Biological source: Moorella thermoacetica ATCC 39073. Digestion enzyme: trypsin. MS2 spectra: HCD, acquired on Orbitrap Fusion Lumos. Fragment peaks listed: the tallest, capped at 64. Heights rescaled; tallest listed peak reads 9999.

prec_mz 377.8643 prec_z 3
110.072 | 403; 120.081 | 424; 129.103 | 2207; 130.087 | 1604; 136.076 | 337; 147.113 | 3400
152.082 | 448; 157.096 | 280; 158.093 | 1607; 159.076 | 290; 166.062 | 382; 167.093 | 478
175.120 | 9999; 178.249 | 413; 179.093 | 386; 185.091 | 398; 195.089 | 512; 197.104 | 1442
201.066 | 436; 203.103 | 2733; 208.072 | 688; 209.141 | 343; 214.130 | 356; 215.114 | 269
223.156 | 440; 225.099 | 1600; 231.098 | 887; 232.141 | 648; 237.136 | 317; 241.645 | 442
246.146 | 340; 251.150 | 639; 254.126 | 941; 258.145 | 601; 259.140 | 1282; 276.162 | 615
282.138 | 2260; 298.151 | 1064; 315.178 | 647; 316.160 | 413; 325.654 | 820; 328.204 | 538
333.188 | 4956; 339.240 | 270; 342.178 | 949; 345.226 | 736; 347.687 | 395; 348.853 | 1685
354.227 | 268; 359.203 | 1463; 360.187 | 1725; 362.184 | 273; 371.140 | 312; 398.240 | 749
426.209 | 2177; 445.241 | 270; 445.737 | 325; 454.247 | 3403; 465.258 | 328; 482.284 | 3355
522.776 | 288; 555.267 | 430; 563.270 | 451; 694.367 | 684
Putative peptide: SHGRPDHLGR (prob. 99%)
Mods: none
Elemental formula: C46H74N20O14
Calculated mass: 1130.5693 Da
Precursor mass error: +1.5 ppm
Share of listed intensity explained: 49%
Measured neutral mass: 1130.571 Da
Order taken from the database: G3-R4, P5-D6
Annotation:
110.072  immonium H
158.093  y1-NH3
167.093  int HG-CO
175.120  y1
195.089  int HG
197.104  a2
214.130  y2-H2O
215.114  y2-NH3
223.156  int HL-CO
225.099  b2
232.141  y2
241.645  y4^2+
251.150  int HL
254.126  a3
325.654  b6^2+
345.226  y3
347.687  y6^2+
348.853  y9^3+
426.209  int GRPD
445.241  y8-H2O^2+
445.737  y8-NH3^2+
454.247  y8^2+
465.258  y4-NH3
482.284  y4
522.776  y9^2+
694.367  y6